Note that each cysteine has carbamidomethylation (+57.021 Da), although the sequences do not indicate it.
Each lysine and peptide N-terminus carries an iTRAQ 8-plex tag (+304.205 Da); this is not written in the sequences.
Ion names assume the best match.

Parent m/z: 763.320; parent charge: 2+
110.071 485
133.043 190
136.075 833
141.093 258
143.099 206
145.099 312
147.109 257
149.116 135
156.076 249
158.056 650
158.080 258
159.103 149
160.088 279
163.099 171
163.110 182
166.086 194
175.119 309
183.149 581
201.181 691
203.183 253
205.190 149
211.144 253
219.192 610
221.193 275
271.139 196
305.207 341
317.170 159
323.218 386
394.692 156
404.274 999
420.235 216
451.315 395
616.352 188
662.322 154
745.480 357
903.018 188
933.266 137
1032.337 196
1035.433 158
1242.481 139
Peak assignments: 166.09 y1 +F, 420.24 b1 +D, 133.04 Imm-C(cam), 136.08 Imm-Y
Potential peptides:
1. DQGGCGSCYAF [0.30]
2. none of these [0.70]

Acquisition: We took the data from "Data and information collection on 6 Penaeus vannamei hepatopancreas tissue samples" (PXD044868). The sample is from Penaeus vannamei. Hepatopancreas protein extraction, iTRAQ labelling of pooled subgroups (3 per group), LC-MS/MS on a Q Exactive HF. Experimental condition: material: hepatopancreas; treatment: white spot syndrome virus infection; time: 12 h post infection. The sample was digested using trypsin. Data were collected on Q Exactive HF.